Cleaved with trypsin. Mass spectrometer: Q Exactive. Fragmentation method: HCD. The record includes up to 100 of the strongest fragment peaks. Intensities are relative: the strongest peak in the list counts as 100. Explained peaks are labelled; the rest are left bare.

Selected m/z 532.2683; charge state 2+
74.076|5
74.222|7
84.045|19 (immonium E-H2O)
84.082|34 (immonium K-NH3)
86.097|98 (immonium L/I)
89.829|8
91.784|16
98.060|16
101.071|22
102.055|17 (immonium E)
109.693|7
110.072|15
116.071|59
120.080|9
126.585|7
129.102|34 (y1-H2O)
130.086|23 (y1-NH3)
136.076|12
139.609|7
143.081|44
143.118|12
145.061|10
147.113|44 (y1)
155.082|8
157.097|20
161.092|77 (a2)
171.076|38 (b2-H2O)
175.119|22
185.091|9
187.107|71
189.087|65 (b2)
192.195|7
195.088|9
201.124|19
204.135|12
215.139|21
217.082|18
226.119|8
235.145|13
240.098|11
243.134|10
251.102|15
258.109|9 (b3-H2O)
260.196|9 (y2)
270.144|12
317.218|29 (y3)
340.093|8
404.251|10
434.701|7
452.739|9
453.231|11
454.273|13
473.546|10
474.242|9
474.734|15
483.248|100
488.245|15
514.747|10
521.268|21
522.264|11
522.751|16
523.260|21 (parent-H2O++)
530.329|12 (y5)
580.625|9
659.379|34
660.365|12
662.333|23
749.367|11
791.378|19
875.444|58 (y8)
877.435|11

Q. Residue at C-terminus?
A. Lysine (K).

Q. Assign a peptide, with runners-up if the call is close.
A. STSEENVGIK [99%]

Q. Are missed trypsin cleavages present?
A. Count: 0.